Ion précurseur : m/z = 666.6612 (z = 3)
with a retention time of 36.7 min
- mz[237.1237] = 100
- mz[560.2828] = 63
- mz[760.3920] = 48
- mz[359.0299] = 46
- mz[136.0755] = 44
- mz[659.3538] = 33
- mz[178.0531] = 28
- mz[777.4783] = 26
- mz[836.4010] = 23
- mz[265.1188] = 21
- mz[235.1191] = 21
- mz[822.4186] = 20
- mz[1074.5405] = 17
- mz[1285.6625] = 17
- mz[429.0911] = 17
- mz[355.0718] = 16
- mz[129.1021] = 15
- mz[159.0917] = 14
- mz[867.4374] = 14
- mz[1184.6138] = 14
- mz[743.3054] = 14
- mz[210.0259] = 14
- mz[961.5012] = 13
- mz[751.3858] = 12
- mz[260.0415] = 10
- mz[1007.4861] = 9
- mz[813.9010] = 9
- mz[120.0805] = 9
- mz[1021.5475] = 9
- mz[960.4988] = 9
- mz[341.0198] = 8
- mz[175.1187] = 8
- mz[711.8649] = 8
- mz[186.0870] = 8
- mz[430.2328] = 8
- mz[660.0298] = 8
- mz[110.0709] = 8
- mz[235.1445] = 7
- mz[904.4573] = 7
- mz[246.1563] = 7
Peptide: TYVDPHTYEDPNQAVLK(+8), 90%
Chemical formula: C83[13C]6H132N20[15N]2O30
Calculated monoisotopic mass: 1996.9622 Da
Precursor error: -0.2 ppm
Share of listed intensity explained: 45%
Backbone bonds with an ion: 7 of 16
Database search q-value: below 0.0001
Species: Homo sapiens
Precursor neutral mass: 1996.962 Da
Annotated peaks:
ion	m/z
a2+	237.1237
y13++	760.3920
imm Y	136.0755
y7+	777.4783
b2+	265.1188
int PH	235.1191
y11+	1285.6625
y15++	867.4374
y10+	1184.6138
int PHTYED	743.3054
y13-H2O++	751.3858
y9+	1021.5475
y12++	711.8649
imm H	110.0709

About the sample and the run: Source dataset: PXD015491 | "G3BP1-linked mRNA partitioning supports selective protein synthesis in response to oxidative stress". Sample origin: Homo sapiens. The study asks how the stress granule nucleator G3BP1 partitions mRNAs and proteins under arsenite-induced oxidative stress in prostate cancer PC-3 cells. For proteomics, APEX proximity labelling compared heavy SILAC cells expressing APEX-G3BP1 with light SILAC cells expressing empty APEX vector, with or without arsenite. Biotinylated proteins were pulled down with streptavidin and the light and heavy samples were mixed per run. Conditions of this sample: strain: PC-3; material: cells; extract: streptavidin pull-down of APEX-biotinylated proteins; silac mix: light empty-vector APEX control and heavy APEX-G3BP1. The proteins had been digested by trypsin. Fragmentation by HCD; spectra measured on Orbitrap Fusion Lumos.